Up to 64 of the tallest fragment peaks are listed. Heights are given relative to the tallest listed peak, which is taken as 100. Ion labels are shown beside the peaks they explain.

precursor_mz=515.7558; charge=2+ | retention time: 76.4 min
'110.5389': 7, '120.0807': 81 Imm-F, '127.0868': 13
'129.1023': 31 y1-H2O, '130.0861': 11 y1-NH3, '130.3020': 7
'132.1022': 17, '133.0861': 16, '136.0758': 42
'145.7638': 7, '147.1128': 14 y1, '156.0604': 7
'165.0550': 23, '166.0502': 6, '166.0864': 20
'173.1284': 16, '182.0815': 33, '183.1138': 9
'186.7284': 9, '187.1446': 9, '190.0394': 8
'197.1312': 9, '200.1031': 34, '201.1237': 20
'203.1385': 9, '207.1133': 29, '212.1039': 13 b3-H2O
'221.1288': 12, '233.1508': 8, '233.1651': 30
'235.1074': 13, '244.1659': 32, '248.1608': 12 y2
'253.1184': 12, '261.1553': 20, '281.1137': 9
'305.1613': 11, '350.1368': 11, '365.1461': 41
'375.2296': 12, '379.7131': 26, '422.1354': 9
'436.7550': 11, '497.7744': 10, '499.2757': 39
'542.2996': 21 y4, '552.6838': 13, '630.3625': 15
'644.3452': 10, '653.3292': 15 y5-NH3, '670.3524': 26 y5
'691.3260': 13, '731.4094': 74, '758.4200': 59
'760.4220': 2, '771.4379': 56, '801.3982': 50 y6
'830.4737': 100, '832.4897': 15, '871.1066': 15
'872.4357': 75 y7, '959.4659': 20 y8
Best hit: ASAMQFFTK
Chance of being right: 99%
Modifications: none
Chemical formula: C47H71N11O13S
Bond coverage: 7 of 8
Protein: GTP cyclohydrolase 1 (GCH1, P30793)
Precursor neutral mass: 1029.497 Da
Order not fixed by the main ion series: none

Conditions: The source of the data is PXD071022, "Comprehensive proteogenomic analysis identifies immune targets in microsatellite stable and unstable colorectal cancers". The biological material was derived from Homo sapiens. Experimental condition: material: primary tumor tissue (colon); clinical group: colorectal adenocarcinoma; extract: HLA class I peptides (W6/32 immunoprecipitation). The peptides went into the measurement without being digested by a protease. The experiment used Orbitrap Ascend as its mass spectrometer.